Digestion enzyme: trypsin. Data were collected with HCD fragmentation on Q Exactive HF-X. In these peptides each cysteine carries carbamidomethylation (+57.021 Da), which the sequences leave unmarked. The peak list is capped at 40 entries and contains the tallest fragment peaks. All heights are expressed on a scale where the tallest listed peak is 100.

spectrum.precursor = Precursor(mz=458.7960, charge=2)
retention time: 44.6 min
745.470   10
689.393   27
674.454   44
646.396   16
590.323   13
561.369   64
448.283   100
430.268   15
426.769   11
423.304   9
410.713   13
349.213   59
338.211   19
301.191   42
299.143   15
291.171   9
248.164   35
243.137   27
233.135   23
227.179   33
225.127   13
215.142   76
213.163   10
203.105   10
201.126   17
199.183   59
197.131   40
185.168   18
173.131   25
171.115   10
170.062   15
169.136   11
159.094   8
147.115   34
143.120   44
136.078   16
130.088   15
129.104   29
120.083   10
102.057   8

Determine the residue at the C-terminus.
K, that is, lysine.

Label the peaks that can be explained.
- y4, 448.283
- a2, 215.142
- y5, 561.369
- internal-LL-CO, 199.183
- y3, 349.213
- y6, 674.454
- y2, 248.164
- y1, 147.115
- internal-LL, 227.179
- y1-H2O, 129.104
- b2, 243.137
- internal-VT-CO, 173.131
- b3-H2O, 338.211
- internal-IV-CO, 185.168
- internal-VT, 201.126
- y1-NH3, 130.088
- y4-H2O, 430.268
- b2-H2O, 225.127
- internal-IV, 213.163
- internal-TT, 203.105
- a1, 102.057

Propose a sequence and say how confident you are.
{"ELLIVTTK": "near certain"}

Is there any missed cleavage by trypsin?
Zero missed sites.

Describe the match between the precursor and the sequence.
The calculated m/z is 458.7893, so the error is +14.6 ppm.